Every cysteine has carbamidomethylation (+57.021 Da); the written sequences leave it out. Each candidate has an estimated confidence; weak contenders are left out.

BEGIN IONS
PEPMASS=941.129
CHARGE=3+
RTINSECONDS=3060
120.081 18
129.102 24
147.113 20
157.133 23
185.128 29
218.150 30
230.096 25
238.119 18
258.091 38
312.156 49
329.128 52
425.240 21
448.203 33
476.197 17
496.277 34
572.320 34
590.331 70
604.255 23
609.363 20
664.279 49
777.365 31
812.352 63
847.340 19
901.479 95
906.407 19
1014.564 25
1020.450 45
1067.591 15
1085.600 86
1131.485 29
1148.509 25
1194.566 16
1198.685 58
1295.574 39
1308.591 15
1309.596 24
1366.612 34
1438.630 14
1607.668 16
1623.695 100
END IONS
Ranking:
  KAW[+3.9949]SIPVDIALPCAFQNELSEDDAK, probability 0.85
PTMs: oxidation to kynurenine on W3 | Elemental formula: C124H193N31O42S | Calculated mass: 2820.3640 Da | Backbone bonds with an ion: 15 of 24 | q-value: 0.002 | Order not shown by the fragments: K1-I5, P6-D8, P12-C13, S20-E21
Ions assigned: immonium F at 120.081 | y1-H2O at 129.102 | y1 at 147.113 | internal-IA-CO at 157.133 | internal-IA at 185.128 | y2 at 218.150 | internal-PC-CO at 230.096 | internal-PC at 258.091 | internal-PVD at 312.156 | internal-PCA at 329.128 | internal-IPVD at 425.240 | y4 at 448.203 | internal-PCAF at 476.197 | internal-PVDIA at 496.277 | b5-H2O at 572.320 | b5 at 590.331 | internal-PCAFQ at 604.255 | internal-PVDIAL at 609.363 | y6 at 664.279 | y7 at 777.365 | y14++ at 812.352 | b8 at 901.479 | y8 at 906.407 | b9 at 1014.564 | y9 at 1020.450 | b10-H2O at 1067.591 | b10 at 1085.600 | y10-NH3 at 1131.485 | y10 at 1148.509 | b11 at 1198.685 | y11 at 1295.574 | y12 at 1366.612 | y14 at 1623.695

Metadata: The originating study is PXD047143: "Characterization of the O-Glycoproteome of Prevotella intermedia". Sample source (organism): Prevotella intermedia ATCC 25611 = DSM 20706. The sample: strain: ATCC 25611. Protein cleavage by trypsin. Acquisition instrument: Orbitrap Fusion Lumos.